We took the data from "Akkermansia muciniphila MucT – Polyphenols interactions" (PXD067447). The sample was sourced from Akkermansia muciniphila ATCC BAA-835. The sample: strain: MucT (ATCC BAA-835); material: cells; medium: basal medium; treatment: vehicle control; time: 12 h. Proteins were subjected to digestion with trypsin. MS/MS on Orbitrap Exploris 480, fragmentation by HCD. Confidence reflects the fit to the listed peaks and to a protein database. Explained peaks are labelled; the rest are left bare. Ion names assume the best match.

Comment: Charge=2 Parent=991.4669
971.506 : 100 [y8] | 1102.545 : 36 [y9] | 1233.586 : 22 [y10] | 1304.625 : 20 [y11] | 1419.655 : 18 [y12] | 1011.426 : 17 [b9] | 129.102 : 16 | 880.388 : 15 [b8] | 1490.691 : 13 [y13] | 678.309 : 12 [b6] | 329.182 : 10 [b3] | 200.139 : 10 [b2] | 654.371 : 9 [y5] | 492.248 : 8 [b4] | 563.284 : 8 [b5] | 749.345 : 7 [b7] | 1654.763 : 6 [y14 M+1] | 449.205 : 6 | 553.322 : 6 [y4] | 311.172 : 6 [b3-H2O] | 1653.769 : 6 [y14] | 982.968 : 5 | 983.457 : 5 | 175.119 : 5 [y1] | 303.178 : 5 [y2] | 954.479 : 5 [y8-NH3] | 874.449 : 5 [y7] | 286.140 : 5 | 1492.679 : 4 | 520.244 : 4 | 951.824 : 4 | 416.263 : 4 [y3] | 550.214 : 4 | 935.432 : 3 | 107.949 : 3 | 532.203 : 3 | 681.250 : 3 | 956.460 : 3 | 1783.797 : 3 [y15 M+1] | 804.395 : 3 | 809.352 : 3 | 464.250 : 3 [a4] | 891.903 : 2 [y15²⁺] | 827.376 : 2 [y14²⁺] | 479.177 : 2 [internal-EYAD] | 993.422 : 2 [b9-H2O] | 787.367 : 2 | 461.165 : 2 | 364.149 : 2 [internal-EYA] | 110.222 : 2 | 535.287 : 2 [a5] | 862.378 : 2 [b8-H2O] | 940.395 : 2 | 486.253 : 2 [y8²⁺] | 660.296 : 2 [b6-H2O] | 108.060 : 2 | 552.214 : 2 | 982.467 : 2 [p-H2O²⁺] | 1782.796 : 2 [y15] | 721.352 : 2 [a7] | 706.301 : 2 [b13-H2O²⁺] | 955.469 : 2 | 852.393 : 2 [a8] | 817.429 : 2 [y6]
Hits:
  AKEYADAMMPGYTHLQR | 0.99
Molecular formula: C86H132N24O26S2; Monoisotopic mass: 1980.9186 Da; Error: +0.3 ppm; Share of listed intensity explained: 81%; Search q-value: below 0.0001; Protein match: Argininosuccinate lyase (argH, B2UQD9); Protein positions: 143-159; Measured neutral mass: 1980.919 Da; Order not fixed by the main ion series: A1-K2